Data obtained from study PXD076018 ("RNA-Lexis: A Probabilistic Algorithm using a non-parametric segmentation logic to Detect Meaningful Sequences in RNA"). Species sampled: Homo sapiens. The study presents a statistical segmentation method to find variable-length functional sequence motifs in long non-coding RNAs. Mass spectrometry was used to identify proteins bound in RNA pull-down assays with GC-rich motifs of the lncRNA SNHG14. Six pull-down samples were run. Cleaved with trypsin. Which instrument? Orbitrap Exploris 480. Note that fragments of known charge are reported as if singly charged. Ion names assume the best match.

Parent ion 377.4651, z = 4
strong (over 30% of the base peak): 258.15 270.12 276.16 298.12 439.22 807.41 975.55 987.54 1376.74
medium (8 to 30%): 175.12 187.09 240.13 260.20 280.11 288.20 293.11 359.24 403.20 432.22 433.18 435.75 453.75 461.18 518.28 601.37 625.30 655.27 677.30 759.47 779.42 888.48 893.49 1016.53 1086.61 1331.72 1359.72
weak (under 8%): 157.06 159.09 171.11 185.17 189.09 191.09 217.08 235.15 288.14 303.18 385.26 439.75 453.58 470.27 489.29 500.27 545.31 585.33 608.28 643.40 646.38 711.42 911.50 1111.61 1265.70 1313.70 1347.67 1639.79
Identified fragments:
b6	807.41
y3	359.24
y2	288.20
y1	175.12
y5	601.37
a6	779.42
b7^2	453.75
b7-H2O	888.48
y4-H2O	470.27
b1	171.11
Candidates, best first:
  [Carbamidomethyl]-LQNKEHVIEALR - 35%
  none of these - 65%